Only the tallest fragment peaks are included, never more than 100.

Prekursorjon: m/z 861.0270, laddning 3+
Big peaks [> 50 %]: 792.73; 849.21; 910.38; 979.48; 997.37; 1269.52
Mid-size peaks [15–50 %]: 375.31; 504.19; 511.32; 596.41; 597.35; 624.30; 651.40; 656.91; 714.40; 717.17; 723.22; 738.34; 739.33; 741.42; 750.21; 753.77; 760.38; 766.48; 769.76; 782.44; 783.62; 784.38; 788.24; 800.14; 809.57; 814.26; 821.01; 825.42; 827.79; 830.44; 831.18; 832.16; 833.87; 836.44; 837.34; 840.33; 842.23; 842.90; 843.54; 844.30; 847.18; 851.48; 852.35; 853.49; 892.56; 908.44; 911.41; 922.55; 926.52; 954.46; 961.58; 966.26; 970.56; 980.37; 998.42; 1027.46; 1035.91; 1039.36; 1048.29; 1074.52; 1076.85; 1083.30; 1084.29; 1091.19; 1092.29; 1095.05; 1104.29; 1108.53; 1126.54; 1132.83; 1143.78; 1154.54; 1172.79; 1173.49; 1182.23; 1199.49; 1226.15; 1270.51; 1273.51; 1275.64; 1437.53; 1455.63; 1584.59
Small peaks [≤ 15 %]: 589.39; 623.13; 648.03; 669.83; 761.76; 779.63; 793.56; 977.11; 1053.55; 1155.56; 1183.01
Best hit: AFYEINSEEADWESGSDFEGGNK
Confidence in the match: 99%
Modifications: none
Molecular formula: C112H153N27O44
Precursor error: +1.0 ppm
Matched intensity: 43%
Bonds covered: 16 of 22
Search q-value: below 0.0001
Observed mass: 2580.059 Da
Peak identities:
* 375.31 = y(4)
* 504.19 = y(5)
* 624.30 = b(5)
* 651.40 = y(6)
* 656.91 = y(12)(2+)
* 714.40 = y(13)(2+)
* 738.34 = b(6)
* 766.48 = y(7)
* 792.73 = b(13)(2+)
* 814.26 = y(15)(2+)
* 825.42 = b(7)
* 836.44 = b(14)(2+)
* 853.49 = y(8)
* 908.44 = b(16)(2+)
* 910.38 = y(9)
* 911.41 = y(9)+i
* 922.55 = y(17)(2+)
* 954.46 = b(8)
* 979.48 = y(18)(2+)
* 997.37 = y(10)
* 998.42 = y(10)+i
* 1035.91 = y(19)(2+)
* 1039.36 = b(18)(2+)
* 1095.05 = b(19)-H2O(2+)
* 1126.54 = y(11) or a(10)
* 1154.54 = b(10)
* 1155.56 = b(10)+i
* 1182.23 = y(21)(2+)
* 1269.52 = b(11)
* 1270.51 = b(11)+i
* 1455.63 = b(12)
* 1584.59 = b(13)

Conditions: The study covers Bathymodiolus thermophilus and Bathymodiolus azoricus. Sample conditions: material: gill tissue. The protease used was trypsin. Low-resolution MS/MS; allow 0.5 m/z on fragment masses.